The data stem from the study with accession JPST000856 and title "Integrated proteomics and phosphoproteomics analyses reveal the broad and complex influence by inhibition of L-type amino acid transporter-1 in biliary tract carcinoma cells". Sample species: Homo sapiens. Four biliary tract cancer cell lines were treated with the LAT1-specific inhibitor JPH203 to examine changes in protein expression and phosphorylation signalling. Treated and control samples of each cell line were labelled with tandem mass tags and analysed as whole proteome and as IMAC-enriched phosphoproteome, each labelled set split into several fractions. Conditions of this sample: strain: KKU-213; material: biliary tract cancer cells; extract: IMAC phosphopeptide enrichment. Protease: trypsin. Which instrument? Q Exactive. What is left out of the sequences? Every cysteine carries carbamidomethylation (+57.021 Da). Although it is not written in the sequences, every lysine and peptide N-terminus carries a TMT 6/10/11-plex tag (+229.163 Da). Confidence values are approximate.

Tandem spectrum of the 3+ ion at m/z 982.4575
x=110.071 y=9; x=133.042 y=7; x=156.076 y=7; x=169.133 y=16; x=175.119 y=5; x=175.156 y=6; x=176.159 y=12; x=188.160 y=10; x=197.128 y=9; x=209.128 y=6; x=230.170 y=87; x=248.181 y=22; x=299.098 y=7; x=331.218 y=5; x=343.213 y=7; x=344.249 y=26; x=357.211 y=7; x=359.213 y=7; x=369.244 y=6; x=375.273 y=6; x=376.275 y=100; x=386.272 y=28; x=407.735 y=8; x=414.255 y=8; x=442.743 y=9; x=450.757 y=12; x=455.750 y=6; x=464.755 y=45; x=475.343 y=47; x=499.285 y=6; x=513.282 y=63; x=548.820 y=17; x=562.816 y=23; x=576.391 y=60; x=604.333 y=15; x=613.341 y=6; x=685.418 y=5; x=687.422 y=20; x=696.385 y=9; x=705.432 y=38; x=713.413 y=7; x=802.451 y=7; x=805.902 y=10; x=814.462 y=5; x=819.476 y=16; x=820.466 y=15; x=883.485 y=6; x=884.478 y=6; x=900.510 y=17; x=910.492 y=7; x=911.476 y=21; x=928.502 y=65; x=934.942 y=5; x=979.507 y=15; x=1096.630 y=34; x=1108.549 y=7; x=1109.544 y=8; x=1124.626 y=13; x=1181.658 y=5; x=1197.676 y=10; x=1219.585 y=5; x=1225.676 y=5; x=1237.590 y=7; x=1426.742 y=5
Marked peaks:
- 376.275: y1
- 230.170: cleaved tag
- 928.502: b6
- 513.282: b7^2
- 576.391: y3
- 475.343: y2
- 464.755: b6^2
- 705.432: y4
- 1096.630: a8
- 386.272: b1
- 562.816: b8^2
- 911.476: b6-NH3
- 687.422: y4-H2O
- 900.510: a6
- 169.133: PV-CO internal
- 819.476: y5
- 604.333: b9-H2O^2
- 979.507: y6
- 1124.626: b8
- 1197.676: a9
- 805.902: b13-H3PO4^2
- 696.385: b4-NH3
- 197.128: PV internal
- 407.735: b5^2
- 1109.544: y7+i
- 713.413: b4
- 357.211: b4^2
- 910.492: b6-H2O
- 1237.590: y8
- 1108.549: y7
- 133.042: imm C(cam)
- 802.451: y5-NH3
- 455.750: b6-H2O^2
- 613.341: b9^2
- 814.462: b5
- 1225.676: b9
- 1426.742: b11
- 934.942: b15-H3PO4^2
- 1219.585: y8-H2O
- 685.418: a4
Peptide call: RPTETNPVTSNS(ph)DEECNETVK 0.70; alternatively RPTETNPVTS(ph)NSDEECNETVK 0.20
Localization is not certain.
From protein: Transcriptional regulator ATRX (ATRX, P46100); Position in protein: 666-686; Neutral mass: 2944.351 Da